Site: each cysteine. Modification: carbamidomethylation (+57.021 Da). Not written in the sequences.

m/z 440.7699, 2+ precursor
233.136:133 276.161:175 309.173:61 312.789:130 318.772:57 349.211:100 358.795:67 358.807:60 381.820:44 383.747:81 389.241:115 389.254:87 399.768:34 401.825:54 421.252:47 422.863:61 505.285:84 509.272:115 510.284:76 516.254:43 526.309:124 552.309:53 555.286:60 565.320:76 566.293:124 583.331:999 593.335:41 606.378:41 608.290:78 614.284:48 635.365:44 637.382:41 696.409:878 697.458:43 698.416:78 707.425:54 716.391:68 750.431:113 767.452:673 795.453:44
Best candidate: IALGHLTR [0.99]
Modifications: none
Monoisotopic mass: 879.5290 Da
Precursor mass error: -4.3 ppm
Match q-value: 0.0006
Taxon: Caulobacter vibrioides
Precursor neutral mass: 879.525 Da
Order not shown by the fragments: T7-R8
Annotation:
y5	583.331
y6	696.409
y7	767.452
y2	276.161
y4	526.309
y7-NH3	750.431
y3	389.254
y5-H2O	565.320
int. LGHL	421.252

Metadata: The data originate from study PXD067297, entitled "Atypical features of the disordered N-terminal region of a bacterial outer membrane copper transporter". organism=Caulobacter vibrioides NA1000. Recorded for this sample: strain: NA1000; medium: PYE. Digestion enzyme: trypsin. The spectra were recorded on timsTOF Pro.